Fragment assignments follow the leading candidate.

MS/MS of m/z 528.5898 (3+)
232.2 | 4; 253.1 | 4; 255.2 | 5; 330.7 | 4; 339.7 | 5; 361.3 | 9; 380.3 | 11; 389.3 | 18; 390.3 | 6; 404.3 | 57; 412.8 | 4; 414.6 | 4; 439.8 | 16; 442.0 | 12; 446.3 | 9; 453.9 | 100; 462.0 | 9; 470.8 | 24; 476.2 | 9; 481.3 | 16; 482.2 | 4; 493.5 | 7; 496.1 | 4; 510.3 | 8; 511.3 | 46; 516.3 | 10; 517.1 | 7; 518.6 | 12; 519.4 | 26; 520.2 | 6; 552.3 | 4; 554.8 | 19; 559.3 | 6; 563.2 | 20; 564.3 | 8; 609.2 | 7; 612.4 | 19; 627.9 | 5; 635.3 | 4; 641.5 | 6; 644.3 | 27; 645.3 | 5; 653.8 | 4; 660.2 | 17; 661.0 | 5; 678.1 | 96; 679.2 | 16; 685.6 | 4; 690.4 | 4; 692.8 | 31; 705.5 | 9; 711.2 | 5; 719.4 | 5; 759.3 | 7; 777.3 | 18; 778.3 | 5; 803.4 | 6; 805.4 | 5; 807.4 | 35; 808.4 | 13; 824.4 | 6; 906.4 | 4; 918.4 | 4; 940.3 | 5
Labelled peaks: 361.3: y3 | 476.2: y4 | 563.2: y5 | 678.1: y6 | 339.7: y6++ | 777.3: y7 | 389.3: y7++ | 940.3: y8 | 470.8: y8++ | 552.3: y9++ | 481.3: b5 | 644.3: b6 | 807.4: b7 | 404.3: b7++ | 906.4: b8 | 453.9: b8++ | 511.3: b9++ | 554.8: b10++ | 612.4: b11++ | 660.2: y6-H2O | 759.3: y7-H2O | 380.3: y7-H2O++ | 705.5: b13++ or y13-H2O++ | 482.2: b5 iso1 | 564.3: y5 iso1 | 645.3: b6 iso1 | 661.0: y6-H2O iso1 | 679.2: y6 iso1 | 778.3: y7 iso1 | 808.4: b7 iso1
Ranked matches:
1) RGPGLYYVDSDGER	0.90
Modifications: none | Chemical formula: C68H102N20O24 | Precursor error: +6.3 ppm | Share of listed intensity explained: 71% | Bond coverage: 7 of 13 | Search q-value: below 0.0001 | Precursor neutral mass: 1582.748 Da

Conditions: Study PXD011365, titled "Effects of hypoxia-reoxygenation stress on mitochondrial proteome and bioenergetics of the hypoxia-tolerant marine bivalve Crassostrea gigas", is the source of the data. In terms of species, the sample is from Magallana gigas. The sample: material: gill mitochondria; extract: phosphoprotein-enriched mitochondrial proteins. Proteolysis: trypsin. Fragment tolerance: 0.5 m/z.